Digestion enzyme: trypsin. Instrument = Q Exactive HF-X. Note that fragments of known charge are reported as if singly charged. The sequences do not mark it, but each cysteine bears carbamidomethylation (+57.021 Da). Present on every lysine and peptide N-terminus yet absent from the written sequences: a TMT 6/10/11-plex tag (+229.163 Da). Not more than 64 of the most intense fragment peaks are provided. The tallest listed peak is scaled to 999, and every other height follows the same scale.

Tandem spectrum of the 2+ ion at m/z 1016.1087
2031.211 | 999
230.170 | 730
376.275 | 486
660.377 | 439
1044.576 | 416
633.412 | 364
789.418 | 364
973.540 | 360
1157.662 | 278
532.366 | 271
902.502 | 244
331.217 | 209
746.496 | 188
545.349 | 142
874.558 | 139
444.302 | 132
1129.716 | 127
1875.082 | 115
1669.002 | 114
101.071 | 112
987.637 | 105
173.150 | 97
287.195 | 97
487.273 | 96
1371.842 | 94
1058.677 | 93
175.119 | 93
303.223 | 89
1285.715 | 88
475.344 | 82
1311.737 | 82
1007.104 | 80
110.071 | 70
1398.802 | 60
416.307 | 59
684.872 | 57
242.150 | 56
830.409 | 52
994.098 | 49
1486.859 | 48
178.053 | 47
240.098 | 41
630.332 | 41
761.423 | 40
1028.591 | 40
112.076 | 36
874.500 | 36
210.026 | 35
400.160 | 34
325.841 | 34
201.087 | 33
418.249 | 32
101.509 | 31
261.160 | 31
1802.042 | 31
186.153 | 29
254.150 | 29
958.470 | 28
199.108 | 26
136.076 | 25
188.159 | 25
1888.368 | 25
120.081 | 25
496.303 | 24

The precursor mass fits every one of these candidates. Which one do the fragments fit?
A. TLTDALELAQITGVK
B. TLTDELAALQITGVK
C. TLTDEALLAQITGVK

B
How many b and y ions does each candidate match? 17 for A, 22 for B and 18 for C.

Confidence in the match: 0.99
Peak assignments: 101.071 (immonium Q), 230.170 (cleaved tag), 242.150 (internal LQ), 303.223 (a1), 331.217 (b1), 376.275 (y1), 416.307 (a2), 444.302 (b2), 475.344 (y2), 532.366 (y3), 545.349 (b3), 633.412 (y4), 660.377 (b4), 746.496 (y5), 761.423 (a5), 789.418 (b5), 874.558 (y6), 902.502 (b6), 973.540 (b7), 987.637 (y7), 1007.104 (precursor-H2O^2+), 1044.576 (b8), 1058.677 (y8), 1129.716 (y9), 1157.662 (b9), 1285.715 (b10), 1371.842 (y11), 1398.802 (b11), 1486.859 (y12), 2031.211 (precursor)